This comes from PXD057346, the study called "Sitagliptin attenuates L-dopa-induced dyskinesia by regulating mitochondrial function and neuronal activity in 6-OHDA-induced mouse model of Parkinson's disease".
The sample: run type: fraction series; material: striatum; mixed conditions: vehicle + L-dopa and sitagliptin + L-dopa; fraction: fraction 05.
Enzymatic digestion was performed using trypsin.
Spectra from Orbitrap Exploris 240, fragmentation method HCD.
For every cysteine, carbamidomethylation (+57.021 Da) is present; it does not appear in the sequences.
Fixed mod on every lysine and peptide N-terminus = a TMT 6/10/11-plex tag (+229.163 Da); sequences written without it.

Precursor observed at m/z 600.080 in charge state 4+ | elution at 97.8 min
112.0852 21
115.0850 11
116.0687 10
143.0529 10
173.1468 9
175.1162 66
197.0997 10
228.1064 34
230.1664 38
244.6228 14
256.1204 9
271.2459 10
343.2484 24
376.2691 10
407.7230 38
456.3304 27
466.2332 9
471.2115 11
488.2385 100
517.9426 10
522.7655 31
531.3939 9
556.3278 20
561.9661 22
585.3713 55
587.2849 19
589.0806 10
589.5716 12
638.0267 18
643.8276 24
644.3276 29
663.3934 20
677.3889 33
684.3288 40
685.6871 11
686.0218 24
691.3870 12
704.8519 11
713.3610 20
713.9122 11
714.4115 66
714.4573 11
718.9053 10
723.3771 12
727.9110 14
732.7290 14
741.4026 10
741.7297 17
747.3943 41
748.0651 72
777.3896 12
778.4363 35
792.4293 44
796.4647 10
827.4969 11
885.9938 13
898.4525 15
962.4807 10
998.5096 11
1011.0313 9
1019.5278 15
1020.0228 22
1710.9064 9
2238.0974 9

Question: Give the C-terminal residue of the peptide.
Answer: Arginine, symbol R.

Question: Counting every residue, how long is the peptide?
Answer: 18 amino acid residues.

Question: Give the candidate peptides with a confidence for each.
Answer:
1) LLEELQRLETELGRPSER	high, 99%

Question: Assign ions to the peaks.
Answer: R-NH3 immonium at 112.0852; y1 at 175.1162; cleaved tag at 230.1664; y4++ at 244.6228; b1 at 343.2484; y7++ at 407.7230; b2 at 456.3304; y4-NH3 at 471.2115; y4 at 488.2385; y9++ at 522.7655; b7++ at 556.3278; y14+++ at 561.9661; b3 at 585.3713; y10++ at 587.2849; y11++ at 643.8276; y11++ M+1 at 644.3276; b9++ at 677.3889; y6-NH3 at 684.3288; y17+++ at 685.6871; y17+++ M+1 at 686.0218; y12-NH3++ at 713.3610; b4 at 714.4115; b10-H2O++ at 718.9053; b10++ at 727.9110; b17+++ at 741.7297; y13-NH3++ at 777.3896; b11++ at 792.4293; b5 at 827.4969; y15-NH3++ at 898.4525; y16-H2O++ at 962.4807

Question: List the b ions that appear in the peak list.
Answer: b1, b2, b3, b4, b5, b7, b9, b10, b11 and b17.

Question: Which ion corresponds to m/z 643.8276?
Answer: m/z 643.8276 = y11++; the last 11 residues (LETELGRPSER), charge 2+.

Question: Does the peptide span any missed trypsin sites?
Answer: After R7; 1 in total.

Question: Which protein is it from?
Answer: Myotubularin-related protein 5 (Sbf1, Q6ZPE2), residues 1653 to 1670.